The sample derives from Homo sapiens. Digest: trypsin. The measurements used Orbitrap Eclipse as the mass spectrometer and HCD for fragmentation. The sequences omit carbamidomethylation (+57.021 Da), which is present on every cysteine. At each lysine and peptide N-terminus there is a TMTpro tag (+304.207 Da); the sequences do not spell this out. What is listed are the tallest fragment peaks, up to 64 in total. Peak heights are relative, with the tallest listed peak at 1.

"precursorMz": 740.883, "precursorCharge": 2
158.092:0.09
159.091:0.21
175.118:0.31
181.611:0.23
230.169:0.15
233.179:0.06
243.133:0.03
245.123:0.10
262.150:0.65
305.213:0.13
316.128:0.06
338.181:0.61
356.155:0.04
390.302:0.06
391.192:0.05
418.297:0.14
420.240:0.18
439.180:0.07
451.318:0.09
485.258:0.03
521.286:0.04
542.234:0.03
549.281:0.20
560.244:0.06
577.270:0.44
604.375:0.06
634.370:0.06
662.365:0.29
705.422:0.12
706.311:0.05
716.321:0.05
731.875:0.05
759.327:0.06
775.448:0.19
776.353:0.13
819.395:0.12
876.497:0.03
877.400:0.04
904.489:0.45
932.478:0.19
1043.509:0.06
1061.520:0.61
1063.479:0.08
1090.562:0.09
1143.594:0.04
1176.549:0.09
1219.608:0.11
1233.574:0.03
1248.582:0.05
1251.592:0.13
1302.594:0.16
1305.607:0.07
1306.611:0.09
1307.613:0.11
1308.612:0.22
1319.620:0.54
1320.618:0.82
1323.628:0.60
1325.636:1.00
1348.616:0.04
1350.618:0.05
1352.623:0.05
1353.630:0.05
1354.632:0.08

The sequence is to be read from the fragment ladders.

From precursor m/z 740.883 and charge 2+, the neutral mass comes to 1479.751 Da.

Here is the y series, read from the C-terminus and starting from water plus a proton (19.018):
y1 175.118: +156.100 = R
y2 262.150: +87.032 = S
y3 391.192: +129.042 = E
y4 577.270: +186.078 = W
y5 706.311: +129.041 = E
y6 819.395: +113.084 = L/I
y7 932.478: +113.083 = L/I
y8 1061.520: +129.042 = E
Step from the last y ion to MH+: 419.24 = D with the terminal +304.21

b ions in order from the N-terminus, measured from a proton (1.007):
b1 420.240: +419.233 = D with the terminal +304.21
b2 549.281: +129.041 = E
b3 662.365: +113.084 = L/I
b4 775.448: +113.083 = L/I
b5 904.489: +129.041 = E
b6 1090.562: +186.073 = W
b7 1219.608: +129.046 = E
Subtract the last b ion from the whole peptide (MH+, less water): 243.14 = perhaps R + S (order unknown)

For the matched peptide, DEILEWESR, the calculated mass is 1479.753 Da. The steps do not tell L from I, so the letters chosen there are not shown by the ladders.

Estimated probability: 0.99
Peak labels: 262.150 [y2]; 1061.520 [y8]; 904.489 [b5]; 577.270 [y4]; 175.118 [y1]; 662.365 [b3]; 159.091 [immonium W]; 549.281 [b2]; 775.448 [b4]; 932.478 [y7]; 420.240 [b1]; 305.213 [cleaved tag]; 819.395 [y6]; 1219.608 [b7]; 245.123 [y2-17]; 1090.562 [b6]; 158.092 [y1-17]; 634.370 [a3]; 1043.509 [y8-18]; 560.244 [y4-17]; 316.128 [internal-EW]; 731.875 [p-18^2+]; 706.311 [y5]; 391.192 [y3]; 521.286 [a2]; 876.497 [a5]; 243.133 [internal-EI]; 485.258 [internal-EILE]